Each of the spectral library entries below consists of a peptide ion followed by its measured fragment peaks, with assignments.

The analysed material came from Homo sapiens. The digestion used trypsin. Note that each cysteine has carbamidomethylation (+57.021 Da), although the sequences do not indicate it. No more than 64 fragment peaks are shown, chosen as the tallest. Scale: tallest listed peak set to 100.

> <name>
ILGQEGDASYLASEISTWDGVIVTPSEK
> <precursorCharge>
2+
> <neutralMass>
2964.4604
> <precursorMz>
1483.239
m/z Intensität Zuordnung
302.003 6
419.189 6
460.239 82 y4
498.805 7
541.297 7 b5
561.285 100 y5
562.306 10
606.245 6
632.332 7
653.376 6
660.354 8 y6
660.367 16
661.349 19
687.390 8
714.345 8
742.364 10
756.380 9
773.438 46 y7
773.508 7
784.373 8 b8
784.395 7
786.424 6
832.346 10
854.388 5 b9-NH3
860.416 5
889.775 15
975.445 8
1016.457 6
1016.477 9 b10-H2O
1034.485 8 b10
1044.549 6 y10
1046.595 6
1093.203 5
1119.584 8
1129.422 10
1147.572 9 b11
1149.555 9
1219.626 9
1230.630 18 y11
1230.651 5
1233.641 5
1244.792 5
1277.606 8 y24++
1279.112 8
1331.673 12 y12
1347.671 7
1370.864 7
1371.144 7
1404.515 7
1418.733 6 y13
1418.751 5
1434.679 7 b14
1465.745 15
1475.223 17
1475.326 12
1481.482 10
1485.717 8
1485.778 5
1485.808 6
1490.366 7
1531.785 5 y14
1532.982 7
1548.759 7
1616.788 7 b16-H2O
$$$$
Confidence: 99%